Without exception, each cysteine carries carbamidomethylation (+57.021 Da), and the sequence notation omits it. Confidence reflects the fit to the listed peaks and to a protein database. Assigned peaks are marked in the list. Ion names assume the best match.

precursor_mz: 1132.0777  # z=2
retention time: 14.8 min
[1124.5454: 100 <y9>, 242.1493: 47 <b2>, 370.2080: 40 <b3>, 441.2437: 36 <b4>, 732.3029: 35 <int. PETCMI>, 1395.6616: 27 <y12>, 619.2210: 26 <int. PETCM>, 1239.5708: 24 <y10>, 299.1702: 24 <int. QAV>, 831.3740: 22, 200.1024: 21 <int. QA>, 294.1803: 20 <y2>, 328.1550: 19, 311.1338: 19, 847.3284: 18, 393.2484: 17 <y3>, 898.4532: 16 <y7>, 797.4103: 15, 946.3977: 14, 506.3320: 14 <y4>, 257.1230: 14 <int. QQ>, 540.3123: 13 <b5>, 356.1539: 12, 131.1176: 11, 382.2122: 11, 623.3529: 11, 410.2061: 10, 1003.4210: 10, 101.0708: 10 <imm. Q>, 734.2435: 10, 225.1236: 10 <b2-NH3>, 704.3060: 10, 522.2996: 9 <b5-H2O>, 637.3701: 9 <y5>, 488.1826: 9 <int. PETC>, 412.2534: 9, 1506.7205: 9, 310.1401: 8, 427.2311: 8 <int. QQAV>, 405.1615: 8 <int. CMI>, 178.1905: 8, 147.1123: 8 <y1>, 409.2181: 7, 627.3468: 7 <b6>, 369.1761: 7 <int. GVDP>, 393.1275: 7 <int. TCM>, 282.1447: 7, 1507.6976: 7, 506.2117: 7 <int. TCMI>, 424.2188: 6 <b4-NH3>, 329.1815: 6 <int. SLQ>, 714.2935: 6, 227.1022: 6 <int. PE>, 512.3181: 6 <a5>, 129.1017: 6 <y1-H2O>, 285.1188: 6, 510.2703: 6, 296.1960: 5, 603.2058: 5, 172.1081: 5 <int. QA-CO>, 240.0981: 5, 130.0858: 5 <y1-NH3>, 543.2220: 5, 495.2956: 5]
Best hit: LQQAVSLQGVDPETCMIVFK (99%)
Modified residues: only the fixed ones | Molecular formula: C99H163N25O31S2 | Mass error: +0.9 ppm | Intensity explained: 68% | Cleavages seen: 14 of 19 | Measured neutral mass: 2262.141 Da | Order not shown by the fragments: L1-Q2, L7-Q8, G9-V10, P12-E13, T14-C15

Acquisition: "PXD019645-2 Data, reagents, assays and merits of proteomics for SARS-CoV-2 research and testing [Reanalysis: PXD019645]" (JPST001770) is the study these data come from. Protease: trypsin. The instrument was Orbitrap Fusion Lumos.